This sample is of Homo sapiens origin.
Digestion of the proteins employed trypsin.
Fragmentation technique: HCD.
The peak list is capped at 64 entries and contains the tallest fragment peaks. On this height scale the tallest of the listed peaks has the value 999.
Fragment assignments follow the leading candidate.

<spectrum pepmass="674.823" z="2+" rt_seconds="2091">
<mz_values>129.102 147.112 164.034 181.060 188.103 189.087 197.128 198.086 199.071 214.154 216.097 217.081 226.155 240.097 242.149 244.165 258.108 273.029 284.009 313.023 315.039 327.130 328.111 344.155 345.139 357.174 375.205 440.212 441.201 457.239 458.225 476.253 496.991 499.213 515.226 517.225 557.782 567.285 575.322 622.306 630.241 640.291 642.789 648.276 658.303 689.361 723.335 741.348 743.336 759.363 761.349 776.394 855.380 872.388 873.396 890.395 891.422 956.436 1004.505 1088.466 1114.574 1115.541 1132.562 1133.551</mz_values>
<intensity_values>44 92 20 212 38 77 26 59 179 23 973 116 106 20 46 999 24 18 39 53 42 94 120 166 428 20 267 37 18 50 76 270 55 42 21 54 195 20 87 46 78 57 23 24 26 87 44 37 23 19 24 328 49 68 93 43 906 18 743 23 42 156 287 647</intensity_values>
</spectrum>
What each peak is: 147.11 = y1 | 244.17 = y2 | 375.21 = y3 | 476.25 = y4 | 575.32 = y5 | 689.36 = y6 | 776.39 = y7 | 891.42 = y8 | 1004.51 = y9 | 1133.55 = y10 | 567.29 = y10 2+ | 216.10 = b2 | 345.14 = b3 | 458.23 = b4 | 873.40 = b8 | 129.10 = y1-H2O | 226.16 = y2-H2O | 759.36 = y7-NH3 | 1115.54 = y10-H2O | 622.31 = y11-H2O 2+ | 198.09 = b2-H2O | 199.07 = b2-NH3 | 327.13 = b3-H2O | 328.11 = b3-NH3 | 440.21 = b4-H2O | 441.20 = b4-NH3 | 855.38 = b8-H2O | 956.44 = b9-H2O | 1088.47 = b10-NH3 | 188.10 = a2 | 258.11 = internal QQ[Deamidated]
Candidates:
1. SQQ[Deamidated]LDSNVTMPK, 98%
Calculated monoisotopic mass: 1347.6340 Da
Explained intensity: 77%
Protein's organism: Homo sapiens